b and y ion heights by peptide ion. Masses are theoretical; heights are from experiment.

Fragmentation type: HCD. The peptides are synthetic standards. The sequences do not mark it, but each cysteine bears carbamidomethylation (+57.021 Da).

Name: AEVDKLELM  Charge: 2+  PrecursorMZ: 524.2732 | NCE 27
  {150.058, 0.52} "y1"
  {201.087, 0.87} "b2"
  {263.142, 0.28} "y2"
  {300.155, 0.07} "b3"
  {392.185, 0.01} "y3"
  {393.206, 0.04} "b7 2+"
  {415.182, 0.02} "b4"
  {424.233, 0.07} "y7 2+"
  {449.748, 0.03} "b8 2+"
  {505.269, 0.02} "y4"
  {543.277, 0.03} "b5"
  {633.364, 0.09} "y5"
  {656.361, 0.07} "b6"
  {748.391, 0.42} "y6"
  {785.404, 0.46} "b7"
  {847.459, 1.00} "y7"
  {898.488, 0.32} "b8"
  {976.502, 0.03} "y8"

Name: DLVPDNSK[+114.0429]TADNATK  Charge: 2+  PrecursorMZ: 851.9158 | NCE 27
  {147.113, 0.01} "y1"
  {229.118, 0.23} "b2"
  {248.160, 0.02} "y2"
  {328.187, 0.05} "b3"
  {433.241, 0.03} "y4"
  {548.267, 0.01} "y5"
  {582.286, 0.02} "y10 2+"
  {619.305, 0.02} "y6"
  {639.800, 0.02} "y11 2+"
  {688.326, 1.00} "y12 2+"
  {720.352, 0.06} "y7"
  {737.860, 0.11} "y13 2+"
  {962.490, 0.02} "y8"
  {1049.522, 0.03} "y9"
  {1163.565, 0.03} "y10"
  {1278.592, 0.03} "y11"
  {1375.645, 0.35} "y12"

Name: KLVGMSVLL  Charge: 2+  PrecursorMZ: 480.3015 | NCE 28
  {132.102, 0.40} "y1"
  {242.186, 0.01} "b2"
  {245.186, 0.32} "y2"
  {341.255, 0.05} "b3"
  {529.317, 0.10} "b5"
  {616.349, 0.18} "b6"
  {715.417, 1.00} "b7"
  {828.501, 0.49} "b8"

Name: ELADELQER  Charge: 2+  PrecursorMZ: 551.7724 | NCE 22
  {175.119, 0.17} "y1"
  {243.134, 0.61} "b2"
  {304.162, 0.51} "y2"
  {314.171, 0.13} "b3"
  {337.677, 0.02} "y5 2+"
  {395.190, 0.12} "y6 2+"
  {429.198, 0.10} "b4"
  {430.709, 0.56} "y7 2+"
  {432.220, 0.97} "y3"
  {487.251, 0.10} "y8 2+"
  {545.304, 0.92} "y4"
  {558.241, 0.07} "b5"
  {671.325, 0.04} "b6"
  {674.347, 0.50} "y5"
  {789.374, 0.70} "y6"
  {799.383, 0.02} "b7"
  {860.411, 1.00} "y7"
  {928.426, 0.01} "b8"
  {973.495, 0.01} "y8"

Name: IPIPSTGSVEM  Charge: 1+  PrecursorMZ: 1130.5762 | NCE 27
  {211.144, 0.05} "b2"
  {324.228, 0.03} "b3"
  {421.281, 0.03} "b4"
  {508.313, 0.04} "b5"
  {609.361, 0.03} "b6"
  {623.271, 0.03} "y6"
  {666.382, 0.03} "b7"
  {753.414, 0.05} "b8"
  {807.355, 1.00} "y8"
  {852.483, 0.16} "b9"
  {920.439, 0.07} "y9"
  {981.525, 0.16} "b10"
  {1017.492, 0.11} "y10"

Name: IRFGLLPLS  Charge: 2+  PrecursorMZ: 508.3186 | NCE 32
  {106.050, 0.04} "y1"
  {219.134, 0.03} "y2"
  {270.192, 0.02} "b2"
  {316.187, 0.20} "y3"
  {350.729, 0.03} "b6 2+"
  {399.255, 0.08} "b7 2+"
  {474.282, 0.02} "b4"
  {587.366, 0.19} "b5"
  {700.450, 1.00} "b6"
  {797.503, 0.01} "b7"
  {910.587, 0.04} "b8"

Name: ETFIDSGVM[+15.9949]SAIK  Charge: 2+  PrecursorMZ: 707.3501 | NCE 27
  {147.113, 0.07} "y1"
  {231.098, 0.12} "b2"
  {260.197, 0.04} "y2"
  {331.234, 0.02} "y3"
  {378.166, 0.25} "b3"
  {418.266, 0.07} "y4"
  {491.250, 0.05} "b4"
  {518.771, 0.03} "y10 2+"
  {565.301, 0.11} "y5"
  {592.305, 0.07} "y11 2+"
  {606.277, 0.02} "b5"
  {664.370, 0.05} "y6"
  {721.391, 0.23} "y7"
  {808.423, 0.36} "y8"
  {923.450, 1.00} "y9"
  {1036.534, 0.29} "y10"
  {1183.603, 0.12} "y11"

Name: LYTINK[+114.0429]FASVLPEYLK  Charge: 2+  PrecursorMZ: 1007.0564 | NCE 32
  {147.113, 0.08} "y1"
  {260.197, 0.10} "y2"
  {277.155, 0.25} "b2"
  {378.202, 0.29} "b3"
  {423.260, 0.17} "y3"
  {491.286, 0.03} "b4"
  {552.303, 0.06} "y4"
  {649.356, 1.00} "y5"
  {704.895, 0.03} "y11 2+"
  {761.917, 0.05} "y12 2+"
  {762.440, 0.32} "y6"
  {847.467, 0.10} "b6"
  {861.508, 0.08} "y7"
  {868.983, 0.03} "y14 2+"
  {948.540, 0.28} "y8"
  {1019.577, 0.43} "y9"
  {1166.646, 0.51} "y10"
  {1251.673, 0.05} "b10"
  {1364.757, 0.05} "b11"
  {1408.783, 0.14} "y11"
  {1522.826, 0.16} "y12"
  {1635.911, 0.04} "y13"

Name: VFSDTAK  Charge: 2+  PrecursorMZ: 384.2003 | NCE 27
  {147.113, 0.15} "y1"
  {218.150, 0.10} "y2"
  {247.144, 0.10} "b2"
  {319.198, 0.18} "y3"
  {334.666, 0.03} "y6 2+"
  {434.225, 0.06} "y4"
  {521.257, 1.00} "y5"
  {668.325, 0.82} "y6"

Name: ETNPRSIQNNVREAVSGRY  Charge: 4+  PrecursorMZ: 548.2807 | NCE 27
  {182.081, 0.12} "y1"
  {231.098, 0.04} "b2"
  {241.622, 0.03} "y4 2+"
  {291.156, 0.01} "y5 2+"
  {395.204, 0.04} "y3"
  {464.904, 0.05} "y12 3+"
  {469.246, 0.06} "y8 2+"
  {482.236, 0.26} "y4"
  {518.780, 0.11} "y9 2+"
  {575.802, 0.17} "y10 2+"
  {581.304, 0.08} "y5"
  {583.643, 0.10} "y15 3+"
  {615.994, 1.00} "y16 3+"
  {632.823, 0.66} "y11 2+"
  {652.341, 0.03} "y6"
  {654.008, 0.65} "y17 3+"
  {685.326, 0.02} "b6"
  {687.691, 0.14} "y18 3+"
  {696.853, 0.43} "y12 2+"
  {753.395, 0.03} "y13 2+"
  {796.911, 0.12} "y14 2+"
  {798.410, 0.01} "b7"

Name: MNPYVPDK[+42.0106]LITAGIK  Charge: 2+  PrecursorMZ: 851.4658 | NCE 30
  {147.113, 0.01} "y1"
  {246.091, 0.12} "b2"
  {317.218, 0.01} "y3"
  {343.143, 0.05} "b3"
  {388.255, 0.01} "y4"
  {489.303, 0.05} "y5"
  {506.207, 0.09} "b4"
  {549.332, 0.09} "y10 2+"
  {598.866, 0.05} "y11 2+"
  {602.387, 0.03} "y6"
  {605.275, 0.06} "b5"
  {715.471, 0.02} "y7"
  {728.924, 0.15} "y13 2+"
  {885.577, 0.05} "y8"
  {1000.604, 0.02} "y9"
  {1097.656, 1.00} "y10"
  {1196.725, 0.14} "y11"
  {1359.788, 0.03} "y12"
  {1456.841, 0.07} "y13"